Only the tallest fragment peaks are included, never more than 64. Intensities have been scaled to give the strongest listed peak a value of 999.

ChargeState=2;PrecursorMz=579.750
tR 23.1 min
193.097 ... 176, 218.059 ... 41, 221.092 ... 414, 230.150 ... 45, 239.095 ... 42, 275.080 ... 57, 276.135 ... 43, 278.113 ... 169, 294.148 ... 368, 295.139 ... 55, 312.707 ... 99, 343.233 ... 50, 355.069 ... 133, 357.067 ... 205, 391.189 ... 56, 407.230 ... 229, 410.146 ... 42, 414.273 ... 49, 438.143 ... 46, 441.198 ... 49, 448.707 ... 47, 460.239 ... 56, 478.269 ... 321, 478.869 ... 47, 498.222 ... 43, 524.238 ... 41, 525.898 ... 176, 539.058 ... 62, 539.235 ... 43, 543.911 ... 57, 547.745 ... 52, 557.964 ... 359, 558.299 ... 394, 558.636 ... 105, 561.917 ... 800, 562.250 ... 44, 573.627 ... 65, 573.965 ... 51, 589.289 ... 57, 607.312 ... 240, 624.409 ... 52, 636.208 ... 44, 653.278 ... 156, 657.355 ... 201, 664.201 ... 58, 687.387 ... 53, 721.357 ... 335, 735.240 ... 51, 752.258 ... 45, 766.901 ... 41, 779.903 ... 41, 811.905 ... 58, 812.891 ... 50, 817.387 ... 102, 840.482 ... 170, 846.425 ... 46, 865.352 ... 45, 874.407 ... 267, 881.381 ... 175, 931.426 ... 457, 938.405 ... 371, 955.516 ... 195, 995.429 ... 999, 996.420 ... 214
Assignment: YGGC[Carbamidomethyl]NEALM[Oxidation]K
Confidence: very strong, 99%
Formula: C47H75N13O17S2; Calculated mass: 1157.4845 Da; Share of listed intensity explained: 56%; Cleavages seen: 8 of 9; Protein: Dipeptidyl peptidase 1 (CTSC, P53634); Residues: 352-361; Precursor neutral mass: 1157.485 Da
Fragment annotation: 995.429 = y(9) | 931.426 = y(9)-CH4SO | 221.092 = b(2) | 938.405 = y(8) | 294.148 = y(2) | 721.357 = y(6) | 478.269 = y(4) | 874.407 = y(8)-CH4SO | 607.312 = y(5) | 407.230 = y(3) | 657.355 = y(6)-CH4SO | 193.097 = a(2) | 881.381 = y(7) | 278.113 = b(3) | 817.387 = y(7)-CH4SO | 664.201 = b(6)-NH3 | 275.080 = int. C[Carbamidomethyl]N | 735.240 = b(7)-NH3 | 343.233 = y(3)-CH4SO | 414.273 = y(4)-CH4SO | 441.198 = y(7)^2 | 438.143 = b(4) | 865.352 = b(8) | 230.150 = y(2)-CH4SO | 752.258 = b(7) | 498.222 = y(9)^2 | 410.146 = a(4) | 218.059 = int. GC[Carbamidomethyl]

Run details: Species of origin: Homo sapiens. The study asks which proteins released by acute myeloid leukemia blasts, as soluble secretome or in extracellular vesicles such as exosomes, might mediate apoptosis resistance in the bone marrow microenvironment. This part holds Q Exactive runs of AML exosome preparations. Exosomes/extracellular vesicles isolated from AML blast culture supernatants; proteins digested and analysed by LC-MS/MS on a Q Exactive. Acquired with HCD fragmentation.